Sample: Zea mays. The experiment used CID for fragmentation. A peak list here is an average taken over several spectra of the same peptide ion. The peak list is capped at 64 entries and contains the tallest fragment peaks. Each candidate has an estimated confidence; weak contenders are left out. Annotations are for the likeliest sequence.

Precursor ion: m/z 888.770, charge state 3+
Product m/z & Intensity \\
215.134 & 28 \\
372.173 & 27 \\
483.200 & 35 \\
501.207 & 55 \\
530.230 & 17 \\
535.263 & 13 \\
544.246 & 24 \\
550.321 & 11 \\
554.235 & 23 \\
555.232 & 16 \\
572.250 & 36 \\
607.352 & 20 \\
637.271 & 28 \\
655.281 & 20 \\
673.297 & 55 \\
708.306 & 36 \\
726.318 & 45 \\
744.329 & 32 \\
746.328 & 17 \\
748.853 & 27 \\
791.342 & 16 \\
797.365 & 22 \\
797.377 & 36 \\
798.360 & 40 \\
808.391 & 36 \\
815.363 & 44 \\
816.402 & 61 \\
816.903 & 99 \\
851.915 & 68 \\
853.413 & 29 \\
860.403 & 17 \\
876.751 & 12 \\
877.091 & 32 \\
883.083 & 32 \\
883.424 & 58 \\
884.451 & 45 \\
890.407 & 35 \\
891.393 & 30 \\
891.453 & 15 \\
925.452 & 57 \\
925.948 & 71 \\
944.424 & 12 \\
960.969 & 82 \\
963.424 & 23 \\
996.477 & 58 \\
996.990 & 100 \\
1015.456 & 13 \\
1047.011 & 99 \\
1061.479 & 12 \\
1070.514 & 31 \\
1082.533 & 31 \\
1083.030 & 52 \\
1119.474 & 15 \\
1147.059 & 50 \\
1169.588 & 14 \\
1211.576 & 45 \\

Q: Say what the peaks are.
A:
y4 550.32
y5 +G 607.35
y8 +GGY 884.45
y10 +GE 1070.51
y11 +V 1169.59
y15++ 816.40
y16++ +A 851.92
y17++ +F 925.45
y18++ +A 960.97
y19++ +A 996.48
y20++ +T 1047.01
y21++ +A 1082.53
y22++ +E 1147.06
y23++ +E 1211.58
b3 +ELE 372.17
b4 +E 501.21
b5 +A 572.25
b6 +T 673.30
b7 +A 744.33
b8 +A 815.36
b4-H2O 483.20
b5-H2O 554.24
b6-H2O 655.28
b7-H2O 726.32
b8-H2O 797.37
b9-H2O 944.42
b10-H2O 1015.46
a2 215.13
a5 544.25
parent-NH3+++ 883.08
b5-H2O isotope 555.23
y15++ isotope 816.90
parent-NH3+++ isotope 883.42
y17++ isotope 925.95
y19++ isotope 996.99
y21++ isotope 1083.03

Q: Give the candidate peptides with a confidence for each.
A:
1. ELEEATAAFAPEHVVGEGGYGIVYR | 0.99